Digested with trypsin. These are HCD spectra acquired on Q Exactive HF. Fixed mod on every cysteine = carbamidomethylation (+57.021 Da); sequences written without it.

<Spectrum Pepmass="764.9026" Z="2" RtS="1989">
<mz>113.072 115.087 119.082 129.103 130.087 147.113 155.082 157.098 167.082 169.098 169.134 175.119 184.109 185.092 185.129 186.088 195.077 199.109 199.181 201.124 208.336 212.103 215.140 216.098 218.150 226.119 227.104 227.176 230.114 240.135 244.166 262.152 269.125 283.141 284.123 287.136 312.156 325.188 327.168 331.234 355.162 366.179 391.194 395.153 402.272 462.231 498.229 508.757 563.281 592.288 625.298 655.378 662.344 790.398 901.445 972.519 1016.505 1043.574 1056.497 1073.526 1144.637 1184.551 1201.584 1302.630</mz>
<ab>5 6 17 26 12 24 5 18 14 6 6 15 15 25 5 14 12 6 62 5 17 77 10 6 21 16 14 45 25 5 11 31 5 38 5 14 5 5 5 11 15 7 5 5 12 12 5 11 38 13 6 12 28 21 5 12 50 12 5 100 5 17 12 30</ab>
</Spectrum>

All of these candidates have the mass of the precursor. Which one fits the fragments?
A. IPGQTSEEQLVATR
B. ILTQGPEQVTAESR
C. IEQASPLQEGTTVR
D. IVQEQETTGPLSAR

Candidate B, ILTQGPEQVTAESR.

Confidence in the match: secure
Fragment ions:
* 155.08 = int GP
* 175.12 = y1
* 186.09 = int QG
* 199.11 = int PE-CO
* 199.18 = a2
* 201.12 = int VT
* 212.10 = int TQ-H2O
* 215.14 = int LT
* 227.10 = int PE
* 227.18 = b2
* 230.11 = int TQ
* 262.15 = y2
* 269.13 = int TQG-H2O
* 283.14 = int QGP
* 284.12 = int GPE
* 287.14 = int TQG
* 355.16 = int PEQ
* 391.19 = y3
* 462.23 = y4
* 508.76 = y9^2
* 563.28 = y5
* 592.29 = y11-H2O^2
* 662.34 = y6
* 790.40 = y7
* 901.45 = y8-H2O
* 1016.51 = y9
* 1056.50 = y10-NH3
* 1073.53 = y10
* 1184.55 = y11-NH3
* 1201.58 = y11
* 1302.63 = y12